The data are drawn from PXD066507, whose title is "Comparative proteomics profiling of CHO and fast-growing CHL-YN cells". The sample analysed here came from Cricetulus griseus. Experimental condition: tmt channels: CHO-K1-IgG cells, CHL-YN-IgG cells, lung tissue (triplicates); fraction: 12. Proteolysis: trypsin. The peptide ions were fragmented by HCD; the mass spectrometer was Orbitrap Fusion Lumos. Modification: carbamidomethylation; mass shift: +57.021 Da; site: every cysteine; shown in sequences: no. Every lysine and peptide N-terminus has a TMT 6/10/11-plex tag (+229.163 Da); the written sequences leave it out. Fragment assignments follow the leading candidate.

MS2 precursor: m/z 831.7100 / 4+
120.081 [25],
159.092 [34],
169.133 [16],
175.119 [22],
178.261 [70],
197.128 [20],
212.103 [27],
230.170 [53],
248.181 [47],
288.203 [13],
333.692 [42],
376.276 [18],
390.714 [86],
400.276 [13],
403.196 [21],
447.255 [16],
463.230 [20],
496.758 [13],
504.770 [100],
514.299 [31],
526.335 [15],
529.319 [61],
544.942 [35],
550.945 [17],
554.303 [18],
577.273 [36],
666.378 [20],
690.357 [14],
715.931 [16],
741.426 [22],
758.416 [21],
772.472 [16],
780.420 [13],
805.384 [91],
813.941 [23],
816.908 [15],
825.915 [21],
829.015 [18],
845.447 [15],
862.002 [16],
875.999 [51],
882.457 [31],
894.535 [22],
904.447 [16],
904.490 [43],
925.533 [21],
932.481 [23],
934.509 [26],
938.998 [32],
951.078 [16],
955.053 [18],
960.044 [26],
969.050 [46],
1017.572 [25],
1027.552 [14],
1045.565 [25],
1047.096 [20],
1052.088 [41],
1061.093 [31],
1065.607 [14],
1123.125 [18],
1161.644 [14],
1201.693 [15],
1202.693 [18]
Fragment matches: 159.092 = immonium W, 175.119 = y1, 230.170 = intact tag, 288.203 = y2, 400.276 = b2, 514.299 = y4, 577.273 = internal WIYN, 741.426 = y6, 875.999 = b14^2, 904.490 = y7, 925.533 = b15^2, 960.044 = b16-18^2, 969.050 = b16^2, 1017.572 = y8, 1052.088 = b18-18^2, 1061.093 = b18^2
Possible identities:
1) AVDQSVLLLRPEAEVSPSWIYNLPEIR [probable, 90%]
Modified residues: only the fixed ones
Theoretical neutral mass: 3322.8128 Da
Mass error: -0.6 ppm
Intensity explained: 28%
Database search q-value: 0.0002
Source protein: Murinoglobulin-1-like isoform X2 (LOC100772039, A0A9J7H742)
Residues: 602-628
Taxon: Cricetulus griseus
Measured neutral mass: 3322.811 Da
Residues the ladder does not order: A1-V2, D3-E14, P17-S18, N22-L23, P24-E25